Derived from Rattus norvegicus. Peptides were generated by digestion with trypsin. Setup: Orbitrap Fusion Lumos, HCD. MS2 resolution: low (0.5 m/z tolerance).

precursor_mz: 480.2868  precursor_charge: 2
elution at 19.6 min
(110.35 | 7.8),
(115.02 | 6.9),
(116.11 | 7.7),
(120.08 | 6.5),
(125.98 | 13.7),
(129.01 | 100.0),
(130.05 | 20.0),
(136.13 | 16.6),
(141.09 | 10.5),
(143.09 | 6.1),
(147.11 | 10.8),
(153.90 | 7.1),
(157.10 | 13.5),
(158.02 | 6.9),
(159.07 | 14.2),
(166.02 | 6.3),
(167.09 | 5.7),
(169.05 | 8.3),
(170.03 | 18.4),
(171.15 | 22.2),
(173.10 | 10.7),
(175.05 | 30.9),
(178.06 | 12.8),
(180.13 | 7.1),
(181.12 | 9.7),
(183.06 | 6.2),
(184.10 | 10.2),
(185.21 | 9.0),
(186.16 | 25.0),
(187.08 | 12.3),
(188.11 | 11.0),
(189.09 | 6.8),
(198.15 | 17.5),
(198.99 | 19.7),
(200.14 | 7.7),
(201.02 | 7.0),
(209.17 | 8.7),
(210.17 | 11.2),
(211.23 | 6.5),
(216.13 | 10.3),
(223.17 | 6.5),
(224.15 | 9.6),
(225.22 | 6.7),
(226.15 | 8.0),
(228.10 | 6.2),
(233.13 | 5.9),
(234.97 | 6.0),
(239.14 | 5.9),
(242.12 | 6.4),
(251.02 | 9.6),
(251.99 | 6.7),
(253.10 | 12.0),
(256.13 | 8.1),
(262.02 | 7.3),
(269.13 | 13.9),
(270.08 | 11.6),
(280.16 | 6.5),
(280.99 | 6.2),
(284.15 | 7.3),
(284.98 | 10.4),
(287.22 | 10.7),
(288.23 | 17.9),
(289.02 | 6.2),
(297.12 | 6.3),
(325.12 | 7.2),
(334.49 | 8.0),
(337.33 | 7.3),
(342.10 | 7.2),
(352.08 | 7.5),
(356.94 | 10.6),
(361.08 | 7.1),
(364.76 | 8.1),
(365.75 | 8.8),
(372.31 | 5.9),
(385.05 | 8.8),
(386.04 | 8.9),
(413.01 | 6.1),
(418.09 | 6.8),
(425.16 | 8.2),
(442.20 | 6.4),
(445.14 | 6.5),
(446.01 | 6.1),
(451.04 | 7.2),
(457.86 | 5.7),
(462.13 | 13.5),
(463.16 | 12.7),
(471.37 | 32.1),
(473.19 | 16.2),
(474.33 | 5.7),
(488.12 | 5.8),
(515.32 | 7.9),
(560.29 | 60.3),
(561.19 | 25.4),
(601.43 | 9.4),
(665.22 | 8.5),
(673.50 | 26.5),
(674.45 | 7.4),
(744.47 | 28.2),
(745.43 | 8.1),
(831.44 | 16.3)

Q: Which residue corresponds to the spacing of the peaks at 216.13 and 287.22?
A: The spacing comes out at 71.09. That corresponds to alanine (A), residue mass 71.04.

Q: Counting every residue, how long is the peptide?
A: 8 amino acid residues.

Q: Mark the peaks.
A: 157.10 y1-18 | 175.05 y1 | 198.99 b2-17 | 216.13 b2 | 269.13 b3-18 | 287.22 b3 | 288.23 y2 | 471.37 precursor-18(2+) | 473.19 y3 | 474.33 y3 13C | 560.29 y4 | 561.19 y4 13C | 673.50 y5 | 674.45 y5 13C | 744.47 y6 | 745.43 y6 13C | 831.44 y7

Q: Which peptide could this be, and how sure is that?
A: QSALSK[Carbamidomethyl]LR - probable, 90%

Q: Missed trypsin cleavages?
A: No missed cleavages.

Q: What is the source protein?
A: Methylcrotonoyl-CoA carboxylase subunit alpha, mitochondrial (Mccc1, Q5I0C3), residues 441 to 448.

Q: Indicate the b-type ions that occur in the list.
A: b2 and b3.